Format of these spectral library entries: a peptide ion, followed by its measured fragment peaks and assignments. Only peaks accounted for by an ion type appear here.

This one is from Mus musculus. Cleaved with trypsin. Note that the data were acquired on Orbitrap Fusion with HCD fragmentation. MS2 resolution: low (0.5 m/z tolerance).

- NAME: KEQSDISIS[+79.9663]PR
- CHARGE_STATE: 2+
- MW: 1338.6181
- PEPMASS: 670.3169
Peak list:
m/z: 621.62 | relInt: 100 | id: precursor-98^2+
m/z: 272.18 | relInt: 20 | id: y2
m/z: 1113.61 | relInt: 8 | id: y10-98
m/z: 970.52 | relInt: 7 | id: b9-98
m/z: 984.53 | relInt: 6 | id: y9-98
m/z: 856.51 | relInt: 5 | id: y8-98
m/z: 541.34 | relInt: 5 | id: y5-98
m/z: 1114.60 | relInt: 5 | id: y10-98 13C
m/z: 240.15 | relInt: 4 | id: b2-18
m/z: 971.48 | relInt: 4 | id: b9-98 13C
m/z: 654.38 | relInt: 4 | id: y6-98
m/z: 588.34 | relInt: 4 | id: b5
m/z: 985.54 | relInt: 3 | id: y9-98 13C
m/z: 769.44 | relInt: 3 | id: y7-98
m/z: 857.53 | relInt: 2 | id: y8-98 13C
m/z: 701.39 | relInt: 2 | id: b6
m/z: 954.50 | relInt: 2 | id: y8
m/z: 1065.50 | relInt: 2 | id: y9-17
m/z: 439.26 | relInt: 2 | id: y3
m/z: 175.16 | relInt: 2 | id: y1
m/z: 386.22 | relInt: 2 | id: b3
m/z: 542.35 | relInt: 2 | id: y5-98 13C
m/z: 454.27 | relInt: 1 | id: y4-98
m/z: 341.21 | relInt: 1 | id: y3-98
Conf.: very high, 99%

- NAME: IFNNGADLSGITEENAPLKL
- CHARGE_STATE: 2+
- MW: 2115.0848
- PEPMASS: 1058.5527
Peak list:
m/z: 1271.68 | relInt: 100 | id: y12
m/z: 1014.57 | relInt: 79 | id: y9
m/z: 470.36 | relInt: 75 | id: y4
m/z: 1184.68 | relInt: 73 | id: y11
m/z: 1272.75 | relInt: 70 | id: y12 13C
m/z: 1185.62 | relInt: 63 | id: y11 13C
m/z: 1015.64 | relInt: 41 | id: y9 13C
m/z: 261.16 | relInt: 37 | id: b2
m/z: 715.29 | relInt: 36 | id: b7-17
m/z: 260.20 | relInt: 35 | id: y2
m/z: 784.46 | relInt: 32 | id: y7
m/z: 1384.76 | relInt: 31 | id: y13
m/z: 1385.80 | relInt: 31 | id: y13 13C
m/z: 233.18 | relInt: 28 | id: a2
m/z: 529.27 | relInt: 26 | id: b5-17
m/z: 732.33 | relInt: 23 | id: b7
m/z: 375.26 | relInt: 23 | id: b3
m/z: 915.45 | relInt: 23 | id: b9-17
m/z: 1499.79 | relInt: 22 | id: y14
m/z: 600.19 | relInt: 19 | id: b6-17
m/z: 655.43 | relInt: 19 | id: y6
m/z: 932.39 | relInt: 18 | id: b9
m/z: 541.31 | relInt: 18 | id: y5
m/z: 1500.83 | relInt: 18 | id: y14 13C
Conf.: very high, 99%